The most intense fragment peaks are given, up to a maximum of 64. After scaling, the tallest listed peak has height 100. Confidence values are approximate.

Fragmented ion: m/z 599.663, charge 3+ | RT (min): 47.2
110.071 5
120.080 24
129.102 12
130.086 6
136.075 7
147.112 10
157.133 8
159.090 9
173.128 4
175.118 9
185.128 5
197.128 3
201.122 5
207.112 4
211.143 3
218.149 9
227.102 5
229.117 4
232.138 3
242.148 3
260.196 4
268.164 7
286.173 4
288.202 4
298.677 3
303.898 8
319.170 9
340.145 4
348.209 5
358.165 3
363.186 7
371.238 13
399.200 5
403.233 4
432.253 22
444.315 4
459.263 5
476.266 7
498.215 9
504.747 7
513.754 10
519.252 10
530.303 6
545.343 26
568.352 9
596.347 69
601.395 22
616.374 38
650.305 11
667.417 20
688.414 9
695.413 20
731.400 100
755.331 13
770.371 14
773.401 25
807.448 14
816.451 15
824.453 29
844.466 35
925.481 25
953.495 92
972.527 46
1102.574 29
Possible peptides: {"RTLPQVEEIDAILSGR": "almost certain"}
Modifications: none
Molecular formula: C77H133N23O26
Share of listed intensity explained: 55%
Cleavages seen: 12 of 15
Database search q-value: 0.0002
Protein: Kinesin motor domain-containing protein (PPAR00522_LOCUS4121, A0A7S0Y9G8)
Protein positions: 220-235
Stretches of unproven order: R1-L3, P4-Q5
Peaks accounted for:
731.400 → y7
953.495 → b8
596.347 → b5
616.374 → y6
1102.574 → y10
824.453 → b7
545.343 → y5
432.253 → y4
695.413 → b6
667.417 → a6
371.238 → b3
568.352 → a5
175.118 → y1
319.170 → y3
157.133 → internal AI-CO
185.128 → internal AI
201.122 → internal LS
348.209 → b6 2+
173.128 → internal LS-CO
229.117 → internal VE
232.138 → y2
211.143 → internal LP
298.677 → b5 2+

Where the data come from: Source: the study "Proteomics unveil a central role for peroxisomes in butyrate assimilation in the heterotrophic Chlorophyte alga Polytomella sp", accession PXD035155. Taxonomy: Polytomella sp. SAG 198.80. Recorded for this sample: strain: SAG 198.80; material: cells; medium: HAP medium with acetate (1 gC/L); time: exponential growth phase. The peptides come from proteins digested with trypsin. Tandem mass spectra were obtained on Q Exactive HF.